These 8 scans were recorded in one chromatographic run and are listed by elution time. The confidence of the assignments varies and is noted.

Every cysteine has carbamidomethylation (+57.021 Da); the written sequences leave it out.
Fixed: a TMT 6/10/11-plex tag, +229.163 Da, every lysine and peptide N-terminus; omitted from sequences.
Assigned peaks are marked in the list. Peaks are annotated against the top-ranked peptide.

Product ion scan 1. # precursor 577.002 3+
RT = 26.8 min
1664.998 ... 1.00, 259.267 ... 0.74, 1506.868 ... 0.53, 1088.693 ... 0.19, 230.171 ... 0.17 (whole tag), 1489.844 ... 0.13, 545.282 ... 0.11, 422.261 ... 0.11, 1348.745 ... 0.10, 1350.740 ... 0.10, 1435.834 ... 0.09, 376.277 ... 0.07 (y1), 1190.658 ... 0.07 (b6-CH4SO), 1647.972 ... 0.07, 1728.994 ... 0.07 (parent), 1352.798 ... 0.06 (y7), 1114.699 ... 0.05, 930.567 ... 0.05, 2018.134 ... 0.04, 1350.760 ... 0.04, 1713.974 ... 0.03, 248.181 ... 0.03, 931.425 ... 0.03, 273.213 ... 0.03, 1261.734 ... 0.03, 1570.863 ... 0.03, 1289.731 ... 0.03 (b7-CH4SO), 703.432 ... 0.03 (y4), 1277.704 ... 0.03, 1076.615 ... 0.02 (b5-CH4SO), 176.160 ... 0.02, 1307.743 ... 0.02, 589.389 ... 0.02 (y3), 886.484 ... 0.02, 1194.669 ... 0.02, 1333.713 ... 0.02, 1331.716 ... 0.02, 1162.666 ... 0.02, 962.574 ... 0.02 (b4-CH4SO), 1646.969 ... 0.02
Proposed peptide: M[Oxidation]YKENNVK, probability 70%; else other, probability 30%

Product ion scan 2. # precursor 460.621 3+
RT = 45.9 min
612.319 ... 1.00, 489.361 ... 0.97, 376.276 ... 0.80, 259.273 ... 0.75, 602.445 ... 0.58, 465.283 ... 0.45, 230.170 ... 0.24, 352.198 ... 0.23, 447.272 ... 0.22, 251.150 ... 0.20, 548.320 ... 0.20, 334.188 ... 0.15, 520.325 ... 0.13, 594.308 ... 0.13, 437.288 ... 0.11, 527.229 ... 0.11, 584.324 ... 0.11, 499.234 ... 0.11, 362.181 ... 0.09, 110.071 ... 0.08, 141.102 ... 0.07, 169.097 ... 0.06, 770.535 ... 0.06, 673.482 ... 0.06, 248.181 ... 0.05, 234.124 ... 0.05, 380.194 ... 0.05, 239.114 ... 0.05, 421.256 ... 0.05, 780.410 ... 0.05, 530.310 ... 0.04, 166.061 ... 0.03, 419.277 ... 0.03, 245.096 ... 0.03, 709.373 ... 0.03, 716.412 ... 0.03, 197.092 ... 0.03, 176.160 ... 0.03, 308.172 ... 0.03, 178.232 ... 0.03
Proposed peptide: unidentified

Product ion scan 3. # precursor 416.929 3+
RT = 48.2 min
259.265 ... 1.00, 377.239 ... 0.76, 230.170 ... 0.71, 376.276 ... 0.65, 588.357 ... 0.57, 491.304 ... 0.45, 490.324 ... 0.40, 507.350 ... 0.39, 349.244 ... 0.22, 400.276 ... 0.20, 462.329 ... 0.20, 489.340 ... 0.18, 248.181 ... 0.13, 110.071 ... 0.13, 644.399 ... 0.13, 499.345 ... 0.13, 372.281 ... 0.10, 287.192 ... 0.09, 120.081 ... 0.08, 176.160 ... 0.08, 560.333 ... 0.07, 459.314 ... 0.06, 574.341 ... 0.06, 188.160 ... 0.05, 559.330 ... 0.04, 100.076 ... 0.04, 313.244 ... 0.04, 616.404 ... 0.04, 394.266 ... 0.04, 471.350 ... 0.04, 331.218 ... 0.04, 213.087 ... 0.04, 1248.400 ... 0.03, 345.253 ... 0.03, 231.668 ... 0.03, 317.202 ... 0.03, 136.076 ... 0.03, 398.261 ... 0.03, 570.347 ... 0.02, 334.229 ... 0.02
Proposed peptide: not identified

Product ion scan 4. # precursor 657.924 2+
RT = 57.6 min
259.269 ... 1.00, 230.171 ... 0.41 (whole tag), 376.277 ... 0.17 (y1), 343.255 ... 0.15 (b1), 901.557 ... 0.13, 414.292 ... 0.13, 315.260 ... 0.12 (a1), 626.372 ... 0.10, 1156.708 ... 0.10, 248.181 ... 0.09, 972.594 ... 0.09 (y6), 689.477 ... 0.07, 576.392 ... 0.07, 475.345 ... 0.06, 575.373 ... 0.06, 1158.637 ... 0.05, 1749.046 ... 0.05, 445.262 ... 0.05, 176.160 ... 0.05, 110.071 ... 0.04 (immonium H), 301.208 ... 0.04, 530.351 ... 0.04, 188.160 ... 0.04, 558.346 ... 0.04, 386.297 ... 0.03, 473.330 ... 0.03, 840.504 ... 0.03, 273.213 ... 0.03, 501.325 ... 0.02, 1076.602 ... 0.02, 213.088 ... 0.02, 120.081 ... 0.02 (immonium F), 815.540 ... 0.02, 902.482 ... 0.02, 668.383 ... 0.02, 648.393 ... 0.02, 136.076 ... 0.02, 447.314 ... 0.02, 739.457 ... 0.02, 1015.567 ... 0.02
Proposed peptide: IVHGRFK, probability 25%; else IVISEAPK, probability 10%; else other, probability 65%
The fragments do not clearly separate these candidates.
Probable second peptide in the scan: ALSFYEK/2 at m/z 658.39, with 414.292: b2, 501.325: b3, 648.393: b4, 668.383: y3, 902.482: y5, 1015.567: y6

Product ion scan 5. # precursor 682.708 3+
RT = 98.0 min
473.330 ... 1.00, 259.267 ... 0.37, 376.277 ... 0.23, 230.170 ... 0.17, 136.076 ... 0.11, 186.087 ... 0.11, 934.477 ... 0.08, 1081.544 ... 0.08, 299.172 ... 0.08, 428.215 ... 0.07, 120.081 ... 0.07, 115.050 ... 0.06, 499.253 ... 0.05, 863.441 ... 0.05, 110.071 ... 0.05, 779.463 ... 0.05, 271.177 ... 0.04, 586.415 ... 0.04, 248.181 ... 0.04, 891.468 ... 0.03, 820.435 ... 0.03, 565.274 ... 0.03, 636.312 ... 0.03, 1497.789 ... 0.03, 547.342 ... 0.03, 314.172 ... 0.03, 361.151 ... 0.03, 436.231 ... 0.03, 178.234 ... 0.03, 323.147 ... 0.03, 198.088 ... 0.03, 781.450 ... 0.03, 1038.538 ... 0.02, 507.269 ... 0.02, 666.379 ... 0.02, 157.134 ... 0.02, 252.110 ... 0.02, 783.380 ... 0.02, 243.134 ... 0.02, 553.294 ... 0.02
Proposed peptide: no reliable match

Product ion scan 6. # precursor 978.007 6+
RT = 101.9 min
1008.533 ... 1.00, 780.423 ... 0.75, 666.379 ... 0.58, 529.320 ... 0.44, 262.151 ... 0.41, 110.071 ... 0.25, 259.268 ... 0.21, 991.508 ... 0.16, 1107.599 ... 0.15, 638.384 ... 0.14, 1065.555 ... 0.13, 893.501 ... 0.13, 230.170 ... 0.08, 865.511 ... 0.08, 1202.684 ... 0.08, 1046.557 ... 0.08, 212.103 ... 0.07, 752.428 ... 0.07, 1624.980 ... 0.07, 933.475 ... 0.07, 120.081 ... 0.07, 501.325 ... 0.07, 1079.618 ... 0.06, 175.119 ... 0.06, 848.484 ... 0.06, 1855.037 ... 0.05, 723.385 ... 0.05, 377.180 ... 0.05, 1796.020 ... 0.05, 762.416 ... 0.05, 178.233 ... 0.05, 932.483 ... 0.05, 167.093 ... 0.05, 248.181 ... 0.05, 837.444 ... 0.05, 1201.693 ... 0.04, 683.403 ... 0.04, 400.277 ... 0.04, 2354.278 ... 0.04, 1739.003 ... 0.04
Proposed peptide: no confident match

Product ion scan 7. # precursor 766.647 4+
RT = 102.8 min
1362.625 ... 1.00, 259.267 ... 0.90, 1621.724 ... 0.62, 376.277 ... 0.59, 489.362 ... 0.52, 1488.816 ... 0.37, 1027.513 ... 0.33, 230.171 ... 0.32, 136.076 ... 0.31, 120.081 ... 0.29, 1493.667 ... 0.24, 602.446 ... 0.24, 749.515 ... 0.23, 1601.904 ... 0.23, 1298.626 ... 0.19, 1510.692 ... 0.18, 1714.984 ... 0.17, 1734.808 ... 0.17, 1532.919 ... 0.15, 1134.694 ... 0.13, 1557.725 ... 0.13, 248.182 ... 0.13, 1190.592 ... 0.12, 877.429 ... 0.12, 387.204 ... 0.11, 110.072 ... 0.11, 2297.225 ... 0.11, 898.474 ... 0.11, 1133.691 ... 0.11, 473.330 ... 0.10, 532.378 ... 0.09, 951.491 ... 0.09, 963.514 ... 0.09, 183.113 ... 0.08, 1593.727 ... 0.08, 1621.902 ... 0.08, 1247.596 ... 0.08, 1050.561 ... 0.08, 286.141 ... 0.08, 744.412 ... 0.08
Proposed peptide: none found

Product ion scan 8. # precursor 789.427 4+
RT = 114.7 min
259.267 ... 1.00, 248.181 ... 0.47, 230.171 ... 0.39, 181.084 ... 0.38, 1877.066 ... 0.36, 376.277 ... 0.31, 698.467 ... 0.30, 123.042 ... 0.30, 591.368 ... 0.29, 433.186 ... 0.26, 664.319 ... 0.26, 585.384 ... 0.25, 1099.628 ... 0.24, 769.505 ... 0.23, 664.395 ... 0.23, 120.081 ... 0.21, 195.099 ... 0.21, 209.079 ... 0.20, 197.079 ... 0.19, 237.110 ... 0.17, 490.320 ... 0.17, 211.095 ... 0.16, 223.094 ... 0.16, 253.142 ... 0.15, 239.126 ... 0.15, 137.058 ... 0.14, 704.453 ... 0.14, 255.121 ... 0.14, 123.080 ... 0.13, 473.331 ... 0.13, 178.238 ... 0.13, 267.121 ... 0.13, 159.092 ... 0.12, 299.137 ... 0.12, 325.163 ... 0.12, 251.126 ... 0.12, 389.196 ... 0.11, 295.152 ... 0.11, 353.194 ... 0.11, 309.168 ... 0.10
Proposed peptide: unknown

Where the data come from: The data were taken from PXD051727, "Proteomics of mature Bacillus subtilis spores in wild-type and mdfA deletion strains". The sample is from Bacillus subtilis PY79. Recorded for this sample: strain: PY79; material: mature spores; extract: high pH reversed-phase peptide fraction; fraction: 5. Peptides were generated by digestion with trypsin. Source instrument: Orbitrap Fusion.